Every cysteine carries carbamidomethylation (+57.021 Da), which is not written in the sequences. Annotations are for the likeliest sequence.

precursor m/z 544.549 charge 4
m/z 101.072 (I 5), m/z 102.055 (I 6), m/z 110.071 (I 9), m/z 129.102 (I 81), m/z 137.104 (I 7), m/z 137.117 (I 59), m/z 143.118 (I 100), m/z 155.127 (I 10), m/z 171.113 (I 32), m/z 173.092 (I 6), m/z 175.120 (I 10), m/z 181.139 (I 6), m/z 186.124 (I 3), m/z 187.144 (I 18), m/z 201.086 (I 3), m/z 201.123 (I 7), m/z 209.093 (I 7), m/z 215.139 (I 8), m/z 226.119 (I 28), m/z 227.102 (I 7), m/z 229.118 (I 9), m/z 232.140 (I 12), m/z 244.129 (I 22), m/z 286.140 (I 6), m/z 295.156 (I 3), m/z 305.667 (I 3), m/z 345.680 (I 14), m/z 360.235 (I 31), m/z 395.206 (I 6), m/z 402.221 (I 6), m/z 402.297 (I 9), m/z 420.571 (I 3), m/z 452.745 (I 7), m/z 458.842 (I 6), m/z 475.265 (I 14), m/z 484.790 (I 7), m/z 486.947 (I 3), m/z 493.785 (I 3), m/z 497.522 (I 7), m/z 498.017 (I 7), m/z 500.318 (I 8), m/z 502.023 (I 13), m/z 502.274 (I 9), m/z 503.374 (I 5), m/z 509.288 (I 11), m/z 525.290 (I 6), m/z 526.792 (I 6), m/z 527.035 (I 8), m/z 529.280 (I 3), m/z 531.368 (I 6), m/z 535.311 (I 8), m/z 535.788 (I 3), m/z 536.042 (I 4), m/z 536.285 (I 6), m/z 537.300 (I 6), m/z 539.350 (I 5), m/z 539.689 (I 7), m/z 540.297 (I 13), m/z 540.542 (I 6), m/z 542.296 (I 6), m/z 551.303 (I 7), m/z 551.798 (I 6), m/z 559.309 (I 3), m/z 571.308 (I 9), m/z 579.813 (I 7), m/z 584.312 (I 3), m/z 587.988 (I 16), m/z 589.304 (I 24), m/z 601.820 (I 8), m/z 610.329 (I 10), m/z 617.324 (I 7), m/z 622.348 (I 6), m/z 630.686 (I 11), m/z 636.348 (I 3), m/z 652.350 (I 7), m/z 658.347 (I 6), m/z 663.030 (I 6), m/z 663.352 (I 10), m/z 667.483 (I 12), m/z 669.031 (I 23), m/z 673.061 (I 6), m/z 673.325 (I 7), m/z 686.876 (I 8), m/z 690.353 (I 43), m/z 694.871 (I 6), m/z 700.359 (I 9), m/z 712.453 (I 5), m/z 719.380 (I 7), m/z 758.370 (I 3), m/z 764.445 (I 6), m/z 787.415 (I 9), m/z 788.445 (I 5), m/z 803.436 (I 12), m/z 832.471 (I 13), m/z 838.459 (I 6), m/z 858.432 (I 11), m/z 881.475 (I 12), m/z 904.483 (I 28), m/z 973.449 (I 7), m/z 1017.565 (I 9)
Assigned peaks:
  175.120 y1
  232.140 y2
  360.235 y3
  475.265 y4
  589.304 y5
  295.156 y5^2+
  690.353 y6
  345.680 y6^2+
  803.436 y7
  402.221 y7^2+
  904.483 y8
  452.745 y8^2+
  1017.565 y9
  509.288 y9^2+
  420.571 y11^3+
  694.871 y12^2+
  525.290 y14^3+
  881.475 y16^2+
  587.988 y16^3+
  630.686 y17^3+
  669.031 y18^3+
  502.023 y18^4+
  526.792 y19^4+
  171.113 b2
  286.140 b3
  579.813 b11^2+
  636.348 b12^2+
  686.876 b13^2+
  673.325 y6-NH3
  143.118 a2
  540.297 p-NH3^4+
  186.124 internal-GK
  187.144 internal-IT-CO
  215.139 internal-IT
  244.129 internal-DK
  102.055 imm(E)
  502.274 y18^4+ M+1
Matches:
1. AVDKSTGKENKITITNDKGR	99%
Theoretical neutral mass: 2174.1655 Da
Source protein: Heat shock cognate 71 kDa protein (HSPA8, P11142)
Residues: 490-509
Species: Homo sapiens
Measured neutral mass: 2174.167 Da
Order not shown by the fragments: S5-T6, G7-K8, N10-K11

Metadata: Taxon: Homo sapiens. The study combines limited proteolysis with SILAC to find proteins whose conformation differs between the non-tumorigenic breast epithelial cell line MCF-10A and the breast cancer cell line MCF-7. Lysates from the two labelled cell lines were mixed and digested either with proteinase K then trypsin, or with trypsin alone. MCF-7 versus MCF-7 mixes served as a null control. The sample: strain: MCF-7; material: cell lysate; method: SILAC, Q Exactive; silac pair: MCF-7 vs MCF-7 control. The method of fragmentation was HCD.